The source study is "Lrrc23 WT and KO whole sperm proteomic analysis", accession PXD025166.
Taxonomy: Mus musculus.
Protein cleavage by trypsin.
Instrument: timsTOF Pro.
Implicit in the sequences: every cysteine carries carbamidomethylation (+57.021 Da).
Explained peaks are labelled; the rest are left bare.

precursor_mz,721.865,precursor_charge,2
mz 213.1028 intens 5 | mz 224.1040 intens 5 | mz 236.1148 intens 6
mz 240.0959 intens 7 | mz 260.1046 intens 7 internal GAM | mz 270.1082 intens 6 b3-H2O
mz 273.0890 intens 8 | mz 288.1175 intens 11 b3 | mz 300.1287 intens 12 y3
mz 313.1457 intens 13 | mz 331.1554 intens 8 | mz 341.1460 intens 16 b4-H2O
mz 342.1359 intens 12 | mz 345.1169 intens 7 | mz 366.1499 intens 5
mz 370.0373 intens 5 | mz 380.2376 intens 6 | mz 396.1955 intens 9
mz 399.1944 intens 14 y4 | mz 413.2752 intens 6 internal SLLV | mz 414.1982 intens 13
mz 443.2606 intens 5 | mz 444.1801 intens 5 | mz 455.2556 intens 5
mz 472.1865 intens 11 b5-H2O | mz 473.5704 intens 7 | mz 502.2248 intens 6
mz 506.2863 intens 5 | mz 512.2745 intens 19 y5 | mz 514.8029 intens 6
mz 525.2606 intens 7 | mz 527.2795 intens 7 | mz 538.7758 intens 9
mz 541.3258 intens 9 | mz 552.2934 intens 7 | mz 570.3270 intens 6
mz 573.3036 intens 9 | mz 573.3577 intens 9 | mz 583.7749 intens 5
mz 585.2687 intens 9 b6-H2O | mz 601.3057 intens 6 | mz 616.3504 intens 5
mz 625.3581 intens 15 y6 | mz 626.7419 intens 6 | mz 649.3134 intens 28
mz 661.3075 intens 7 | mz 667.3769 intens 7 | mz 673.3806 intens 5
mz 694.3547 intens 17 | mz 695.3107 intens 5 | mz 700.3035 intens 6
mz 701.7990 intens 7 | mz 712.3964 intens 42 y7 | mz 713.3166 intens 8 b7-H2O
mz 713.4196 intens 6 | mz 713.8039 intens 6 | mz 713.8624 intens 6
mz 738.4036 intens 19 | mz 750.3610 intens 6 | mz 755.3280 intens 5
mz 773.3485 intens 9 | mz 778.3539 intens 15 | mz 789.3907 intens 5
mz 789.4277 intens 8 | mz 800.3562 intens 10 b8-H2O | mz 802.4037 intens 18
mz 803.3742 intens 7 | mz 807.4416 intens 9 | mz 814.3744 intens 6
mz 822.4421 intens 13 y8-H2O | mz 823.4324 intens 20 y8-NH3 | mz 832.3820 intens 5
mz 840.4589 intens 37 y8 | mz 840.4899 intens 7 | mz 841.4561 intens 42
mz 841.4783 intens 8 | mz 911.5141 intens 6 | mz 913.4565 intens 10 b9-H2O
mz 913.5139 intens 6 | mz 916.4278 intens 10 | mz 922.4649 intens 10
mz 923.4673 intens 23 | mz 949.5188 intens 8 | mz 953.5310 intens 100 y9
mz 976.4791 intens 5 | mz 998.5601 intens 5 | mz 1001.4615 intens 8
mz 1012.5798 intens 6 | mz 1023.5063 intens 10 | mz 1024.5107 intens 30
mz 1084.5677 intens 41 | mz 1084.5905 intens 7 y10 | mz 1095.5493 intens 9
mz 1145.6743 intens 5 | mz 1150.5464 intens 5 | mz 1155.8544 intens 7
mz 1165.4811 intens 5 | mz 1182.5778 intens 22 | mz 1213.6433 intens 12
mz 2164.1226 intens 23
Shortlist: {"ETGAMLQSLLVSGH": "99%"}
Mods: none
Formula: C61H103N17O21S
Matched intensity: 33%
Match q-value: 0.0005
Species: Mus musculus
Stretches of unproven order: E1-G3, S12-H14